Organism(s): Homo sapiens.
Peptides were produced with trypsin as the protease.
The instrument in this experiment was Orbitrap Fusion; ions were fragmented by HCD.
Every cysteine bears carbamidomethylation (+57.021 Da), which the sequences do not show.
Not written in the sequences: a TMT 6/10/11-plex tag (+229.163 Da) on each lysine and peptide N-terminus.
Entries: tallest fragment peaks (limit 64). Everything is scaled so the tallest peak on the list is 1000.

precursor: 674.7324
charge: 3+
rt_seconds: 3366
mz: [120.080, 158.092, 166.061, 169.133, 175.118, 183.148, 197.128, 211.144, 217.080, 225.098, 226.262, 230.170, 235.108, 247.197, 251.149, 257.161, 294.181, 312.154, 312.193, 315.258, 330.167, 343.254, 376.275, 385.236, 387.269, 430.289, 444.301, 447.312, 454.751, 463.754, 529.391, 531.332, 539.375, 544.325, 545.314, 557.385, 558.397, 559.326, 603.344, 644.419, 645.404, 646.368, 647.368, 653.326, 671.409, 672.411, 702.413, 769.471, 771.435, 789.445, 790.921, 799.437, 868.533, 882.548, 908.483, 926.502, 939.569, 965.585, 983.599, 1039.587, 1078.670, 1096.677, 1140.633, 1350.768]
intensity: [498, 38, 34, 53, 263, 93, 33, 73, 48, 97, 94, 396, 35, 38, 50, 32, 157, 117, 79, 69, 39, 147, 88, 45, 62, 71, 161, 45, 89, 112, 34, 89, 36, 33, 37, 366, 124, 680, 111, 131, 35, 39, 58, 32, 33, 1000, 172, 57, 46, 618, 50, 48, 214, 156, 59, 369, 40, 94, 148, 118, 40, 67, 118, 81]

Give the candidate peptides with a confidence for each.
{"LSEIPLTLHSVSELVR": "99%"}

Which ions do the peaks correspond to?
158.092  y1-NH3
175.118  y1
183.148  int. IP-CO
211.144  int. IP
217.080  int. SE
225.098  int. HS
230.170  cleaved tag
251.149  int. LH
257.161  y2-NH3
294.181  int. PLT-H2O
312.154  int. SEI-H2O
312.193  int. PLT
315.258  a1
330.167  int. SEI
343.254  b1
387.269  y3
430.289  b2
454.751  y8-H2O++
463.754  y8++
531.332  a3
559.326  b3
603.344  y5
644.419  a4
672.411  b4
702.413  y6
769.471  b5
771.435  y7-H2O
789.445  y7
882.548  b6
926.502  y8
965.585  b7-H2O
983.599  b7
1039.587  y9
1078.670  b8-H2O
1096.677  b8
1140.633  y10
1350.768  y12

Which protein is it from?
Tyrosine-protein kinase BAZ1B (BAZ1B, Q9UIG0), residues 678 to 693.

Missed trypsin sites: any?
None present.